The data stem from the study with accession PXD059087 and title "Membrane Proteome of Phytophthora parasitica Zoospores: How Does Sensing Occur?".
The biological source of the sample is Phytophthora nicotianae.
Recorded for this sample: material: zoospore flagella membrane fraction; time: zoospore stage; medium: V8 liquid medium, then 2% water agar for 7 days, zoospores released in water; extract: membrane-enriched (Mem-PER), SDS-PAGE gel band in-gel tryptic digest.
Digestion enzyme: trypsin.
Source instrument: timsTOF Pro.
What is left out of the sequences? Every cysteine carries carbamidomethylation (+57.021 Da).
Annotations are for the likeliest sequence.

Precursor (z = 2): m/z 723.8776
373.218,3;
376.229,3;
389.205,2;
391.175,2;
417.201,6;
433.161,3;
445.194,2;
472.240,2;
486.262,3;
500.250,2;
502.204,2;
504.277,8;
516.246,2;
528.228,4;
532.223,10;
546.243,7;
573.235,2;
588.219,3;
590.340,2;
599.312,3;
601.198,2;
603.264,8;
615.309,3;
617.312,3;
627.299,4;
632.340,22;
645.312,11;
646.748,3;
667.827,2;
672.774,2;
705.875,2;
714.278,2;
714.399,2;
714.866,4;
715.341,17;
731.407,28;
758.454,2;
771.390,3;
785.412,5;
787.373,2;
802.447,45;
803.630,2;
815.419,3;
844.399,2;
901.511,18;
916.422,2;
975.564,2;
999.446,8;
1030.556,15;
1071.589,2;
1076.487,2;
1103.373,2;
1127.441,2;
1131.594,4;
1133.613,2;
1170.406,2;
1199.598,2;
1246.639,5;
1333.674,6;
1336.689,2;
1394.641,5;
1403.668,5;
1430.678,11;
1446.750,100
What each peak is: y4 (504.277), y5 +Q (632.340), y6 +V (731.407), y7 +A (802.447), y8 +V (901.511), y9 +E (1030.556), y10 +T (1131.594), y11 +D (1246.639), y12 +S (1333.674), b4 (417.201), b5 +E (546.243), b6 +V (645.312), b8 +AV (815.419), b11 +QQQ (1199.598), y5-17 (615.309), y7-17 (785.412), b5-18 (528.228), b6-18 (627.299), a4 (389.205), parent-18(2+) (714.866), parent (1446.750), int SDTE (433.161), int DTEV (445.194)
Suggested sequence: ISDTEVAVQQQTK
Conf.: confident, 99%
Modified residues: none; Elemental formula: C60H103N17O24; Share of listed intensity explained: 69%; Bond coverage: 10 of 12; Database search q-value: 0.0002; Residues whose order the peaks leave open: T12-K13